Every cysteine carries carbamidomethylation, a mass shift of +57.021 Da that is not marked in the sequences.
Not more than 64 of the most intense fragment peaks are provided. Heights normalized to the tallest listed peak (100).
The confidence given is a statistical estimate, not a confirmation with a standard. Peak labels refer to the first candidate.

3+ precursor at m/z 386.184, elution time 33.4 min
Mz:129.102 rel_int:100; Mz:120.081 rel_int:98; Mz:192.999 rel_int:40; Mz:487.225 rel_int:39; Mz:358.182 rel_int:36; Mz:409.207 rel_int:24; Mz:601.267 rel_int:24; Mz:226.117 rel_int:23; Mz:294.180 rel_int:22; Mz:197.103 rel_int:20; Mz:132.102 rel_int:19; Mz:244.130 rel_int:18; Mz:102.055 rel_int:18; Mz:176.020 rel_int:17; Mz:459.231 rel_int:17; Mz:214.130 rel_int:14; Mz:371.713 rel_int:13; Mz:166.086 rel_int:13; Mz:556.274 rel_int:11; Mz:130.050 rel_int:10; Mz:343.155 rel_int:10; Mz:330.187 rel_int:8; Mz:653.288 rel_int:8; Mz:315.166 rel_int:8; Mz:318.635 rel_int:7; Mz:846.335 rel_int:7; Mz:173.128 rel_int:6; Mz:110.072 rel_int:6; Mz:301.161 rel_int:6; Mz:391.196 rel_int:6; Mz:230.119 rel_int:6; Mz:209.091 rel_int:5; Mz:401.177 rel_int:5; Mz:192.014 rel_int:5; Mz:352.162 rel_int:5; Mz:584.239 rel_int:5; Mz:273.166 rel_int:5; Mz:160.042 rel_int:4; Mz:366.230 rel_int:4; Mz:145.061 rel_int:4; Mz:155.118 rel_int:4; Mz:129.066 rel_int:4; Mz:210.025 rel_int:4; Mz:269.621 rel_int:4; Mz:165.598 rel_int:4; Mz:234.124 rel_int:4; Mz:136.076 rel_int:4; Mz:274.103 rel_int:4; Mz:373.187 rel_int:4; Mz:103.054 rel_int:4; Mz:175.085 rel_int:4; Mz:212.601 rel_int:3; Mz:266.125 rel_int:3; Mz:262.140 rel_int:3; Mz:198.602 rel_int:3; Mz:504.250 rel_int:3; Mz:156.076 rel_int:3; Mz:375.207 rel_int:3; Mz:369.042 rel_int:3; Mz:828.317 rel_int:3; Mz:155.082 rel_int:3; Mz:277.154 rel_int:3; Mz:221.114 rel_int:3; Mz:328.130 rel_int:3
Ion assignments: 166.086 y1 +F, 294.180 y2 +K, 409.207 y3 +D, 556.274 y4 +F, 214.130 b2 +GR, 301.161 b3 +S, 358.182 b4 +G, 487.225 b5 +E, 601.267 b6 +N, 277.154 y2-NH3, 391.196 y3-H2O, 653.288 y5-NH3, 197.103 b2-NH3, 584.239 b6-NH3, 846.335 b8-NH3, 273.166 a3, 330.187 a4, 459.231 a5, 145.061 internal SG, 244.130 internal DK, 274.103 internal SGE, 102.055 immonium E, 120.081 immonium F
Best match: GRSGENFDKF (confidence 99%)
Calculated monoisotopic mass: 1155.5309 Da | Backbone bonds with an ion: 8 of 9 | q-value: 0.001 | Source protein: Protein kinase C gamma type (PRKCG, P05129) | Organism: Homo sapiens | Order not shown by the fragments: G1-R2

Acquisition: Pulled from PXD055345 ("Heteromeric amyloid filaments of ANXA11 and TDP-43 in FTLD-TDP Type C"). Species of origin: Homo sapiens. Conditions of this sample: material: prefrontal cortex, sarkosyl-insoluble filament extract; clinical group: FTLD-TDP type C; extract: sarkosyl-insoluble, chymotrypsin digest; fraction: 1. enzyme=chymotrypsin. Note that the data were acquired on Q Exactive Plus with HCD fragmentation.